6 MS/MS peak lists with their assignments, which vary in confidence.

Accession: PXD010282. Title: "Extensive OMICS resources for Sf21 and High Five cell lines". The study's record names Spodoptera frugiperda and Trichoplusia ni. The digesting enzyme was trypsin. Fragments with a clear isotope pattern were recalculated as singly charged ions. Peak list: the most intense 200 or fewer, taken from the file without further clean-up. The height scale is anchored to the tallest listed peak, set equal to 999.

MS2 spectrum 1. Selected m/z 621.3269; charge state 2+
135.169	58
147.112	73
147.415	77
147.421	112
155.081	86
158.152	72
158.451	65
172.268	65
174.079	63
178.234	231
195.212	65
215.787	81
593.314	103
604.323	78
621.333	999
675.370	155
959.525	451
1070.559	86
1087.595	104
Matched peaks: 147.112 -> y1; 155.081 -> b2; 604.323 -> y5; 621.333 -> precursor²⁺; 675.370 -> y6; 959.525 -> y9; 1070.559 -> y10-NH3; 1087.595 -> y10
Putative peptide: GPQGNIAN(+0.98)QTLK, 65%; alternatively GPQGNIANQ(+0.98)TLK, 10%
Measured neutral mass: 1240.639 Da

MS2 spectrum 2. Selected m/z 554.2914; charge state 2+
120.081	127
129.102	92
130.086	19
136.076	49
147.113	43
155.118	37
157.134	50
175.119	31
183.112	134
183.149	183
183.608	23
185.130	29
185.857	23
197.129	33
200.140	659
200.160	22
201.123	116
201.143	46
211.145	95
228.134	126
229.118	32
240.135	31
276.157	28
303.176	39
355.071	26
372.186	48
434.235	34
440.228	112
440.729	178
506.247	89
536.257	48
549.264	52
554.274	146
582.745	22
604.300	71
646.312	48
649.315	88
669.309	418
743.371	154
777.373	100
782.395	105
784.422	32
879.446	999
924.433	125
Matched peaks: 129.102 -> y1-H2O; 130.086 -> y1-NH3; 136.076 -> Y immonium; 147.113 -> y1; 183.149 -> internal-LP-CO; 200.140 -> a2; 201.143 -> a2 isotope; 211.145 -> internal-LP; 228.134 -> b2; 276.157 -> y2; 440.228 -> y7²⁺; 440.729 -> y7²⁺ isotope; 506.247 -> y4; 604.300 -> internal-PIYTE; 669.309 -> y5; 782.395 -> y6; 879.446 -> y7
Putative peptide: NLPIYTEEK selected as M+1, 99%
Intensity explained: 67%
Measured neutral mass: 1106.568 Da (M+1 peak)
Order not fixed by the main ion series: N1-L2, T6-E7

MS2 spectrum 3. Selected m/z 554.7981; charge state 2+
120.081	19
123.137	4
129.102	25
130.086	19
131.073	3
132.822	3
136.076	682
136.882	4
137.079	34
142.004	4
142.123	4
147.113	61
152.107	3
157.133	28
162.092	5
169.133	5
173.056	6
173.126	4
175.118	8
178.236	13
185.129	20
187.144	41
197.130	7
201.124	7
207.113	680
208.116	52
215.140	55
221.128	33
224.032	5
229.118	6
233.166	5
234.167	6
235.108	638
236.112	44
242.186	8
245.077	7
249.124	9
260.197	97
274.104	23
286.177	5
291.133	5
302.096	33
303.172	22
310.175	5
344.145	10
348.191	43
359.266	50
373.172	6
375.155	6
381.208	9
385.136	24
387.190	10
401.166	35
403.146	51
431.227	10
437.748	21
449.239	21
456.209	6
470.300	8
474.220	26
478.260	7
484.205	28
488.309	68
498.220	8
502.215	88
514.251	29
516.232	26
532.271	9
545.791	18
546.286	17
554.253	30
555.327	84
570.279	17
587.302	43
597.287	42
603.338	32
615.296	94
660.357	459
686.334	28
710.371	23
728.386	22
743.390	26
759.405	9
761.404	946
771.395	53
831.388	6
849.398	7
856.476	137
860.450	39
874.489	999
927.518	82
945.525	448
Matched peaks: 129.102 -> y1-H2O; 130.086 -> y1-NH3; 136.076 -> Y immonium; 137.079 -> Y immonium isotope; 147.113 -> y1; 157.133 -> internal-AL-CO; 173.056 -> internal-GN(+0.98); 185.129 -> internal-AL; 187.144 -> internal-LT-CO; 197.130 -> internal-LT-H2O; 201.124 -> internal-EV-CO; 207.113 -> a2; 208.116 -> a2 isotope; 215.140 -> internal-LT; 229.118 -> internal-EV; 235.108 -> b2; 236.112 -> b2 isotope; 242.186 -> y2-H2O; 245.077 -> internal-N(+0.98)E; 260.197 -> y2; 274.104 -> internal-TGN(+0.98); 286.177 -> internal-ALT; 302.096 -> internal-GN(+0.98)E; 344.145 -> internal-N(+0.98)EV; 348.191 -> b3; 359.266 -> y3; 381.208 -> y7²⁺; 387.190 -> internal-LTGN(+0.98); 401.166 -> internal-GN(+0.98)EV; 403.146 -> internal-TGN(+0.98)E; 431.227 -> b4-H2O; 437.748 -> y8²⁺; 449.239 -> b4; 470.300 -> y4-H2O; 488.309 -> y4; 545.791 -> precursor-H2O²⁺; 546.286 -> precursor-NH3²⁺; 603.338 -> y5; 660.357 -> y6; 743.390 -> y7-H2O; 761.404 -> y7; 831.388 -> b8-H2O; 849.398 -> b8; 856.476 -> y8-H2O; 874.489 -> y8; 927.518 -> y9-H2O; 945.525 -> y9
Putative peptide: YALTGN(+0.98)EVLK, 99%
Precursor error: +0.4 ppm
Intensity explained: 87%
Measured neutral mass: 1107.582 Da
Order not fixed by the main ion series: none

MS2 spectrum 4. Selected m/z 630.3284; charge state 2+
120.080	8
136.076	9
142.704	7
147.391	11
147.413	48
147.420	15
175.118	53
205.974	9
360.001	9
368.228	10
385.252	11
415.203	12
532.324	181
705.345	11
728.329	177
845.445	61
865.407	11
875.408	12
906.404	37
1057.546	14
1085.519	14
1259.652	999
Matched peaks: 120.080 -> F immonium; 175.118 -> y1; 368.228 -> y3-NH3; 385.252 -> y3; 415.203 -> b5; 532.324 -> y4; 728.329 -> b8; 845.445 -> y7; 875.408 -> b9; 1085.519 -> b11; 1259.652 -> precursor
Putative peptide: GGGSRPTDFPLR, 90%
Precursor error: +0.3 ppm
Intensity explained: 89%
Measured neutral mass: 1258.642 Da
Order not fixed by the main ion series: G1-R5, P6-D8, P10-L11

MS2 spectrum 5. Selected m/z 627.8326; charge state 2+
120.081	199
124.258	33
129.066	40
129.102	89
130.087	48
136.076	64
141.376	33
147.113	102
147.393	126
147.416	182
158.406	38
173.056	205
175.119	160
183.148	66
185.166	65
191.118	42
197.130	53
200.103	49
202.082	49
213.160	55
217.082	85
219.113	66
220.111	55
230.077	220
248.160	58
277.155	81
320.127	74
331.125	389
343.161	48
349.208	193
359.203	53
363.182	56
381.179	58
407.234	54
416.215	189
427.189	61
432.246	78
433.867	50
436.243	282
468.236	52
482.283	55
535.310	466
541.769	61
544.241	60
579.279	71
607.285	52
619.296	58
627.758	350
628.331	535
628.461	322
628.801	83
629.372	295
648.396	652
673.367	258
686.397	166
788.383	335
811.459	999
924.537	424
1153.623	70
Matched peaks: 129.102 -> y1-H2O; 130.087 -> y1-NH3; 136.076 -> Y immonium; 147.113 -> y1; 185.166 -> internal-IV-CO; 202.082 -> internal-N(+0.98)N-CO; 213.160 -> internal-IV; 217.082 -> b2; 230.077 -> internal-N(+0.98)N; 248.160 -> y2; 277.155 -> internal-LY; 331.125 -> b3; 343.161 -> internal-N(+0.98)NL; 349.208 -> y3; 427.189 -> b4-NH3; 436.243 -> y4; 535.310 -> y5; 648.396 -> y6; 811.459 -> y7; 924.537 -> y8; 1153.623 -> y10
Putative peptide: TN(+0.98)NLYIVSTTK, 98%
Precursor error: +0.3 ppm
Intensity explained: 49%
Measured neutral mass: 1253.651 Da
Order not fixed by the main ion series: none

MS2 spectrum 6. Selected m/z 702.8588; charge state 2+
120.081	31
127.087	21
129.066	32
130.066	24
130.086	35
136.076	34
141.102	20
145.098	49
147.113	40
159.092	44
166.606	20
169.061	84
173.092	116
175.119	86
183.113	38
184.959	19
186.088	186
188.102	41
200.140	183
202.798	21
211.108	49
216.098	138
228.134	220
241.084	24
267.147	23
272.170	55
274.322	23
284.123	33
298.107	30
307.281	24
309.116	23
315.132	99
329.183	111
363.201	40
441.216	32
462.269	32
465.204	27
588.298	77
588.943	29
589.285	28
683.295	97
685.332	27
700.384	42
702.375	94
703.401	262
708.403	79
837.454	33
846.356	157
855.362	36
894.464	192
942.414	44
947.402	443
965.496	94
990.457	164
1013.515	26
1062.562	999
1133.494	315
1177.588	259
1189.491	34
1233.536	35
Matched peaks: 120.081 -> F immonium; 129.066 -> internal-AG; 175.119 -> y1; 200.140 -> a2; 211.108 -> b2-NH3; 228.134 -> b2; 284.123 -> internal-DPA; 363.201 -> y3; 462.269 -> y4; 589.285 -> y11²⁺; 708.403 -> y6; 837.454 -> y7; 894.464 -> y8; 965.496 -> y9; 1062.562 -> y10; 1177.588 -> y11
Putative peptide: NLDPAGEFVVSTR, 99%
Precursor error: -1.0 ppm
Intensity explained: 42%
Measured neutral mass: 1403.703 Da
Order not fixed by the main ion series: N1-L2, F8-V9, S11-T12